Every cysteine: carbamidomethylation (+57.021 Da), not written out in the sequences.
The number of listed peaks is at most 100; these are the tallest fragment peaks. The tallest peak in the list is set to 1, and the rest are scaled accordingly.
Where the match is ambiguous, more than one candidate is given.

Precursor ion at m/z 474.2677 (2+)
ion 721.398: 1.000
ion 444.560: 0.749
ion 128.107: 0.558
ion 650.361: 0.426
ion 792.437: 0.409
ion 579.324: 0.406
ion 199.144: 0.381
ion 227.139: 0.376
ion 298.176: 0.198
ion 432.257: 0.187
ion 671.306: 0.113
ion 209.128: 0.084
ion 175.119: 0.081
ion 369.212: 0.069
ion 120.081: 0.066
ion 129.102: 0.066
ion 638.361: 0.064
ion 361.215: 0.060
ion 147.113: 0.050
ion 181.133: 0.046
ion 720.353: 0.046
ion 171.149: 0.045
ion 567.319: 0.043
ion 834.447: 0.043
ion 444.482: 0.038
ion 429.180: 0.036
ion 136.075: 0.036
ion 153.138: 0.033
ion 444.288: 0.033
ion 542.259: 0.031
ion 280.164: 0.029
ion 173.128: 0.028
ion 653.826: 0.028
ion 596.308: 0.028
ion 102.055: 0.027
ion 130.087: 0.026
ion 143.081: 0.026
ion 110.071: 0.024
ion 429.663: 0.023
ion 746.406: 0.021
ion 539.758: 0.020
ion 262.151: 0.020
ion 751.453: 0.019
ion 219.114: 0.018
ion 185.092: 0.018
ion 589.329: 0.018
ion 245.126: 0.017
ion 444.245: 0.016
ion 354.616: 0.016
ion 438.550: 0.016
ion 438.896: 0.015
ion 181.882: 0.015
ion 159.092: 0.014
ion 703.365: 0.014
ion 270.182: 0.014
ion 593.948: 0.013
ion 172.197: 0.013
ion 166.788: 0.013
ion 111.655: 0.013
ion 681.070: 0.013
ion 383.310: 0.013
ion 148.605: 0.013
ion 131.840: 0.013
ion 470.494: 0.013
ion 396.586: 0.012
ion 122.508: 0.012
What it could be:
#1 [Acetyl]-LAAAFAVSR [high]
Mods: acetylation on the N-terminus
Calculated mass: 946.5236 Da
Mass error: -2.9 ppm
Explained intensity: 69%
Protein: Trifunctional enzyme subunit beta, mitochondrial (HADHB, P55084)
Protein positions: 230-238
Measured neutral mass: 946.521 Da
Explained peaks: 175.119 y1 | 262.151 y2 | 361.215 y3 | 432.257 y4 | 579.324 y5 | 650.361 y6 | 721.398 y7 | 792.437 y8 | 227.139 b2 | 298.176 b3 | 369.212 b4 | 245.126 y2-NH3 | 209.128 b2-H2O | 280.164 b3-H2O | 128.107 a1 | 199.144 a2 | 270.182 a3 | 143.081 int AA | 219.114 int AF | 120.081 Imm-F

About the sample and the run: Species sampled: Homo sapiens. The sample was digested using trypsin. The peptide ions were fragmented by HCD.